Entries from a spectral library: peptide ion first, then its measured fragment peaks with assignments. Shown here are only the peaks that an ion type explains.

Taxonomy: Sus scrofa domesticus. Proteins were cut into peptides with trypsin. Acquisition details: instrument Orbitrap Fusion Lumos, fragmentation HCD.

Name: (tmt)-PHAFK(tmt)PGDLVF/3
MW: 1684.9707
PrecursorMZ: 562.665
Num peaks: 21
110.071 77 imm H
120.081 297 imm F
155.081 30 PG internal
166.086 112 y1
230.170 703 tag ion
232.644 204 b2++
268.163 116 b3++
270.108 340 PGD internal
383.192 59 PGDL internal
436.287 73 a2
464.282 215 b2
505.333 52 FK(tmt) internal
507.325 39 a3
520.326 498 b5++
535.319 181 b3
576.371 64 AFK(tmt) internal
627.366 112 K(tmt)PGD internal
654.389 30 a4
654.877 999 b8++
682.387 86 b4
711.419 37 b9++
Probability: 99%